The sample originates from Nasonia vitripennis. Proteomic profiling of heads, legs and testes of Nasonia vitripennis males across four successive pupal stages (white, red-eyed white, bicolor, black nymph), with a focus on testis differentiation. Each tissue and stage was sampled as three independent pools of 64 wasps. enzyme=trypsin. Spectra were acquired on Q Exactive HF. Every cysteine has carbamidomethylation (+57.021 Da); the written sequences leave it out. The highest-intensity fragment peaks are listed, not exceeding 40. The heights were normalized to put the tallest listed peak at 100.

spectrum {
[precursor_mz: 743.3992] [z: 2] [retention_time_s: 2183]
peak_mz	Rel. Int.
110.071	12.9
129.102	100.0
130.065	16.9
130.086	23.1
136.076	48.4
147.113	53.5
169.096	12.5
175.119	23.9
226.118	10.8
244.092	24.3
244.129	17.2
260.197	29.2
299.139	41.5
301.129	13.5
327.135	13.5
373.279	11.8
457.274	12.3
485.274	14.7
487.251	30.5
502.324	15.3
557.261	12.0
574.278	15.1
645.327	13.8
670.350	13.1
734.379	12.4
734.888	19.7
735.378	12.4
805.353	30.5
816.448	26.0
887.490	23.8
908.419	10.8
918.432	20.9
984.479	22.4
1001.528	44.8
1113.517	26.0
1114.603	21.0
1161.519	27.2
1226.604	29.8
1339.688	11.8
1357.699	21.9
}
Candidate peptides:
* KDQINAAQDELIK	99%
Modifications: none; Chemical formula: C63H108N18O23; Calculated mass: 1484.7835 Da; Matched intensity: 62%; Backbone bonds with an ion: 10 of 12; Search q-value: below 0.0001; Protein: Fructose-bisphosphate aldolase (100118253, A0A7M7Q3V4); Precursor neutral mass: 1484.784 Da
Fragment annotation:
129.102: y1-H2O
130.086: y1-NH3
147.113: y1
226.118: b2-H2O
244.092: int(DQ)
244.129: b2
260.197: y2
373.279: y3
457.274: a4
485.274: b4
502.324: y4
557.261: b10 2+
670.350: b6
734.888: precursor-NH3 2+
816.448: y7
887.490: y8
984.479: b9
1001.528: y9
1113.517: b10
1114.603: y10
1226.604: b11
1339.688: b12
1357.699: y12
Probable co-eluting peptide: YYNELCASPDQK (2+, m/z 744.33): b2 327.135, y4 487.251, y7 805.353, y8 918.432, y10 1161.519